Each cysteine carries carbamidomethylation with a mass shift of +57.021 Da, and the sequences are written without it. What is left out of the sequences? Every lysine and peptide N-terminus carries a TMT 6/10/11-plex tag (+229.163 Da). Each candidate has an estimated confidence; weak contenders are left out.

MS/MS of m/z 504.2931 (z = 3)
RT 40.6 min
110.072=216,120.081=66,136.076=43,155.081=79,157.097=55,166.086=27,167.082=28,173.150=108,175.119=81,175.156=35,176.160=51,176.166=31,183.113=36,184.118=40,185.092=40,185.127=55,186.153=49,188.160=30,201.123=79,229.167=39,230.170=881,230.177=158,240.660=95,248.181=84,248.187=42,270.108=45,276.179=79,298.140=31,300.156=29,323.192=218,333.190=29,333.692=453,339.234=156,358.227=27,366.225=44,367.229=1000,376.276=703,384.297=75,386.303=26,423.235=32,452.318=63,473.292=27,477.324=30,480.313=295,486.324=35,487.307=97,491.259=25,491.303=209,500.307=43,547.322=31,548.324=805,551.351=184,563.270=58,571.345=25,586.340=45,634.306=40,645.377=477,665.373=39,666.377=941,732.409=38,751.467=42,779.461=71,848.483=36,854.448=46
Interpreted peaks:
376.28  y(1) +K
491.30  y(2) +D
548.32  y(3) +G
645.38  y(4) +P
323.19  y(4) 2+
732.41  y(5) +S
367.23  b(1) +H
184.12  b(1) 2+
480.31  b(2) +I
240.66  b(2) 2+
551.35  b(3) +A
276.18  b(3) 2+
666.38  b(4) +D
333.69  b(4) 2+
779.46  b(5) +L
473.29  y(2)-H2O
848.48  b(6)-H2O
339.23  a(1)
452.32  a(2)
751.47  a(5)
155.08  int(PG)
157.10  int(SP-CO)
167.08  int(SP-H2O)
183.11  int(LS-H2O)
185.09  int(SP)
185.13  int(IA)
201.12  int(LS)
270.11  int(PGD)
300.16  int(IAD)
110.07  imm H
230.17  cleaved tag
Leading candidate: HIADLSPGDK, high, 99%
Modified residues: only the fixed ones
Molecular formula: C61[13C]8H113N15[15N]2O20
Calculated monoisotopic mass: 1509.8557 Da
Mass error: +1.2 ppm
Explained intensity: 82%
Bonds covered: 9 of 9
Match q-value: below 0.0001
Taxon: Homo sapiens
Measured neutral mass: 1509.857 Da
Stretches of unproven order: none

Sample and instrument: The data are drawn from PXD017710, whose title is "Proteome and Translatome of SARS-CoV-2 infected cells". Sample origin: Homo sapiens. Protein digestion was performed with trypsin. Instrument = Q Exactive HF; fragmentation = HCD.